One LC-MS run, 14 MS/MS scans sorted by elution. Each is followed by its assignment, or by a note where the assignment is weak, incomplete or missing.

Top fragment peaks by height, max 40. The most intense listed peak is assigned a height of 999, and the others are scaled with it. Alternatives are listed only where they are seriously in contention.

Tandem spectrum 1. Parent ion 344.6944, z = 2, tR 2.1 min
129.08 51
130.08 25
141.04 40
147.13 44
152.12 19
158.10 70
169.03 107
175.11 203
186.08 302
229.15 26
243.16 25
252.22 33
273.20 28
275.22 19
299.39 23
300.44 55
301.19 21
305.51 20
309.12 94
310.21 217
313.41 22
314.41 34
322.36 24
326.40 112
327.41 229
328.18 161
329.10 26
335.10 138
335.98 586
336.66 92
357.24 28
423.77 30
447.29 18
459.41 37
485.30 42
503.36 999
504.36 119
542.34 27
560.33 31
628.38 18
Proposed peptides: unknown

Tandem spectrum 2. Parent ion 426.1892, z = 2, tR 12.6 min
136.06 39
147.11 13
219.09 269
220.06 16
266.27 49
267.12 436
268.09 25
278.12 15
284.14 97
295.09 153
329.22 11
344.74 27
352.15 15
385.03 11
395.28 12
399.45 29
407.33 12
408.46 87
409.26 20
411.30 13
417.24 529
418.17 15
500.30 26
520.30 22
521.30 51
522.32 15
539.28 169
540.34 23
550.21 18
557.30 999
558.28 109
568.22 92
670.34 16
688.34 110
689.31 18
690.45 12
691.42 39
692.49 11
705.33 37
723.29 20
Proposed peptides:
- YMGTDHK (95%)
Matched peaks:
  557.30 y5
  417.24 precursor-H2O 2+
  267.12 a2
  539.28 y5-H2O
  295.09 b2
  688.34 y6
  558.28 y5 iso1
  284.14 y2
  568.22 b5
  266.27 y2-H2O
  705.33 b6
  344.74 y6 2+
  500.30 y4
  689.31 y6 iso1
  147.11 y1

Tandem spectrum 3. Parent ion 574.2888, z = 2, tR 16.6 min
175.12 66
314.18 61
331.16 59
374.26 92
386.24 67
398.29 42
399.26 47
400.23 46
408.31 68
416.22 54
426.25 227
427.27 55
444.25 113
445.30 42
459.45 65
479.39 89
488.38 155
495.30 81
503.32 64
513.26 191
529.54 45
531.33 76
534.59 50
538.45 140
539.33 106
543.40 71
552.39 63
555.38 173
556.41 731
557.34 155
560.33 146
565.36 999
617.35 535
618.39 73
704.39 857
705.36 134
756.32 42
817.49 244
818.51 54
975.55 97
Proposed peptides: not identified

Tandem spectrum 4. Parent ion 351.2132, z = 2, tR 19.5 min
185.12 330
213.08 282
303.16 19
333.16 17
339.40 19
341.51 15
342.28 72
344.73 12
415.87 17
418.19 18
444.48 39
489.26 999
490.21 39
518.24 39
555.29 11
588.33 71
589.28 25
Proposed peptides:
- LVADGVK (90%)
Matched peaks:
  489.26 y5
  185.12 a2
  213.08 b2
  342.28 precursor-H2O 2+
  588.33 y6
  490.21 y5 iso1
  589.28 y6 iso1
  303.16 y3
  555.29 b6

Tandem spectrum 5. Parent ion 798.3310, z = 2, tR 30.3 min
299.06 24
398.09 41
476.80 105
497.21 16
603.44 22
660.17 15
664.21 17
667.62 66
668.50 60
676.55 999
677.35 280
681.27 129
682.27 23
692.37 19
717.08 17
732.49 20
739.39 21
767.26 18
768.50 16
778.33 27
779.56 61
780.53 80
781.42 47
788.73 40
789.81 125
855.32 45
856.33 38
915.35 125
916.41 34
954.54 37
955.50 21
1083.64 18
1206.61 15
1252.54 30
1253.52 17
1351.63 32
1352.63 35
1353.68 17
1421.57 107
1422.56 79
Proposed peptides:
- YYAMDRDNNYDR (85%)
- anything else (15%)
Matched peaks:
  681.27 y5
  915.35 b7
  1421.57 b11
  476.80 y7 2+
  1422.56 b11 iso1
  398.09 b3
  916.41 b7 iso1
  1252.54 y10-NH3
  778.33 y6-H2O
  299.06 a2
  682.27 y5 iso1
  1253.52 y10-NH3 iso1

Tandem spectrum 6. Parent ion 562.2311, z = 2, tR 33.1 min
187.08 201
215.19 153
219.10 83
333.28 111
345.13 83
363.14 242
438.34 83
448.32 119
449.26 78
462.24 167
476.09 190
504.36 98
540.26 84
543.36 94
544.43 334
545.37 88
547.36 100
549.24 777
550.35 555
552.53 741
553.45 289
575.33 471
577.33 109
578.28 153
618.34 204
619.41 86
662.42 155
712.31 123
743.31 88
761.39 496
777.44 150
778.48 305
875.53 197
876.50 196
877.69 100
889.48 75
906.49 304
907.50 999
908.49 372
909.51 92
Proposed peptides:
- EAPNYSVDDN (90%)
Matched peaks:
  549.24 y5
  761.39 b7
  575.33 b5
  363.14 y3
  462.24 y4
  662.42 b6
  712.31 y6
  743.31 b7-H2O
  345.13 y3-H2O

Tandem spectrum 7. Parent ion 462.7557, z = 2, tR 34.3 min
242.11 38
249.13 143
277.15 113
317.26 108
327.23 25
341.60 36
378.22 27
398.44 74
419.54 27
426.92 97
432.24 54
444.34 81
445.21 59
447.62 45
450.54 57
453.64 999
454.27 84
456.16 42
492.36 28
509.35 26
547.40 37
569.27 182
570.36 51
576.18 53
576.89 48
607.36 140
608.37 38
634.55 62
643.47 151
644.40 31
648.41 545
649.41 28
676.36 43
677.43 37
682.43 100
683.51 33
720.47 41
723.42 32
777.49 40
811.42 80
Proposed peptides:
- IYTDALTK (80%)
- anything else (20%)
Matched peaks:
  453.64 precursor-H2O 2+
  648.41 y6
  249.13 a2
  277.15 b2
  811.42 y7
  432.24 y4
  547.40 y5
  378.22 b3

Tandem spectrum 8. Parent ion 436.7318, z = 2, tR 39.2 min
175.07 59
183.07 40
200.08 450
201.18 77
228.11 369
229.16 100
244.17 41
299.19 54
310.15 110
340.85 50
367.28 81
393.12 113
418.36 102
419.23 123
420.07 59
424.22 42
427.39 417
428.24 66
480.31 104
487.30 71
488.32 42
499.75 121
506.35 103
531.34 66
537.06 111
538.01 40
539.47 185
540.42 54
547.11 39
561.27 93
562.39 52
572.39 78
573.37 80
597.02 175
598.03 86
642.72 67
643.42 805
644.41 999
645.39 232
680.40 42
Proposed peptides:
- QTYLGYK (25%)
- INNLNER (20%)
- anything else (55%)
Different peptides fit this precursor.
Matched peaks for the first candidate:
  643.42 y5
  427.39 precursor-H2O 2+
  393.12 b3
  310.15 y2
  480.31 y4
  506.35 b4
  367.28 y3

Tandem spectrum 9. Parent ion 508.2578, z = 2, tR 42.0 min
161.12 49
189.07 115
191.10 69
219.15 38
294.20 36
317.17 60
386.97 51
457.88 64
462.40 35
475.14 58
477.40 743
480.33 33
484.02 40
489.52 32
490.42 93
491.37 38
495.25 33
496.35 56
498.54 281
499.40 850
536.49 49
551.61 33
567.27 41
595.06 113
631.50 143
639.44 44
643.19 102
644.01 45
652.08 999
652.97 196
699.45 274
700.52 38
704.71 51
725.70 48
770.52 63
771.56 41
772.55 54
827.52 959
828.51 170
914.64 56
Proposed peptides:
- TSGAYEIFK (95%)
Matched peaks:
  827.52 y7
  499.40 precursor-H2O 2+
  699.45 y5
  828.51 y7 iso1
  189.07 b2
  457.88 y8 2+
  770.52 y6
  317.17 b4
  914.64 y8
  161.12 a2
  536.49 y4
  700.52 y5 iso1
  294.20 y2
  462.40 b5-H2O
  480.33 b5

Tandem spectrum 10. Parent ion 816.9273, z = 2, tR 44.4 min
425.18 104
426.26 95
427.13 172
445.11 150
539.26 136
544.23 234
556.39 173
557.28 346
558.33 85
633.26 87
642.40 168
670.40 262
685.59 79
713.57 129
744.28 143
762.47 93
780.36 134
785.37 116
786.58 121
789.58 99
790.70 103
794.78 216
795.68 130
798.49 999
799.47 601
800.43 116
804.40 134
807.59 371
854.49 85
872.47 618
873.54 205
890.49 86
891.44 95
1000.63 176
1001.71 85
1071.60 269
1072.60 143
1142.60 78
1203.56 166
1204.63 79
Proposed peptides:
- (-17.03)-QYSTVAKPTEDLVAK (90%)
Matched peaks:
  872.47 y8
  807.59 precursor-H2O 2+
  1071.60 y10
  544.23 b5-H2O
  873.54 y8 iso1
  1000.63 y9
  1203.56 b11
  445.11 b4-H2O
  1072.60 y10 iso1
  633.26 b6
  854.49 y8-H2O
  1001.71 y9 iso1
  1204.63 b11 iso1

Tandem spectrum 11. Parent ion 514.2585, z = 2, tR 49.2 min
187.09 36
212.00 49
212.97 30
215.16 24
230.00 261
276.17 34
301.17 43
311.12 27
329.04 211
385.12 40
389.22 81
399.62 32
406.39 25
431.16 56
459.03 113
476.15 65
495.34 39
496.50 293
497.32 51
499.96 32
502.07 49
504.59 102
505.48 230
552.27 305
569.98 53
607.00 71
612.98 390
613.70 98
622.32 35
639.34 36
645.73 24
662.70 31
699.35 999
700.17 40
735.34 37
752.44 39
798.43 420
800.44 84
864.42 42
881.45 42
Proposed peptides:
- DNVFYIEK (95%)
Matched peaks:
  699.35 y5
  798.43 y6
  552.27 y4
  230.00 b2
  505.48 precursor-H2O 2+
  329.04 b3
  459.03 b4-NH3
  389.22 y3
  476.15 b4
  212.00 b2-H2O
  301.17 a3
  864.42 b7-NH3
  881.45 b7
  700.17 y5 iso1
  752.44 b6
  735.34 b6-NH3
  639.34 b5
  622.32 b5-NH3
  276.17 y2
  311.12 b3-H2O

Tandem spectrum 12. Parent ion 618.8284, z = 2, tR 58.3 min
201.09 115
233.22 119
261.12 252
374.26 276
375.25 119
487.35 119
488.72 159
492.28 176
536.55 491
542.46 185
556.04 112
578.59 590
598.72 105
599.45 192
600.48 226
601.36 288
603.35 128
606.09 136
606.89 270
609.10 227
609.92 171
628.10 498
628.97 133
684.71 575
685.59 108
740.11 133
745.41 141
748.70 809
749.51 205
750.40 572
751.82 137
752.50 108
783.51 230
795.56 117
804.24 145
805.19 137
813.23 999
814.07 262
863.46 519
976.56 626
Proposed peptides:
- IFLLEETSER (75%)
- anything else (25%)
Matched peaks:
  976.56 y8
  750.40 y6
  863.46 y7
  374.26 b3
  261.12 b2
  492.28 y4
  488.72 y8 2+
  745.41 b6
  603.35 y5-H2O
  233.22 a2
  487.35 b4

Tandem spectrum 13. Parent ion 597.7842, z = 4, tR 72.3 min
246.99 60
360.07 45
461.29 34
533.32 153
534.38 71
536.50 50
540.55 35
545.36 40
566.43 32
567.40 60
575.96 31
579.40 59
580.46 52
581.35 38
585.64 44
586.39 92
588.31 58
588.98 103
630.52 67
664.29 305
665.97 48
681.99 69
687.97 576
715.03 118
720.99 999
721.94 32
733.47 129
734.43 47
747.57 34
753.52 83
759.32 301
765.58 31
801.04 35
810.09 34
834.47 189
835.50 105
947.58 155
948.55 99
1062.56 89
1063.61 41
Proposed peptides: not identified

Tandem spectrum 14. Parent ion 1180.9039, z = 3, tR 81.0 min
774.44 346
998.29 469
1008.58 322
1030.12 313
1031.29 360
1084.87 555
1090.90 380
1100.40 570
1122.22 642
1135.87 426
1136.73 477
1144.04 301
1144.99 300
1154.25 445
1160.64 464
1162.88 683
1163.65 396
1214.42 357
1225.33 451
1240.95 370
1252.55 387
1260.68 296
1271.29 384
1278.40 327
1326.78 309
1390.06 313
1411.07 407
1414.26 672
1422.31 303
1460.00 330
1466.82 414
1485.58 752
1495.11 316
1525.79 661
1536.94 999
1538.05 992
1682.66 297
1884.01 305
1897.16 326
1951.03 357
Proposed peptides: unknown

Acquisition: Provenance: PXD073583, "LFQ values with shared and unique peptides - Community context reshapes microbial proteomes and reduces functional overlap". Synthetic consortia of gut-derived bacteria were grown as single cultures, pairwise cultures and four-member communities in YCFA medium with wheat straw fiber or fructose as the carbon source. Proteomes of cell pellets and supernatants were profiled to test how community partners, versus carbon source, shape each species' protein abundance and functional overlap. Sample details: medium: YCFA medium. The proteins underwent trypsin digestion. The method of fragmentation was CID. MS2 resolution: low (0.5 m/z tolerance).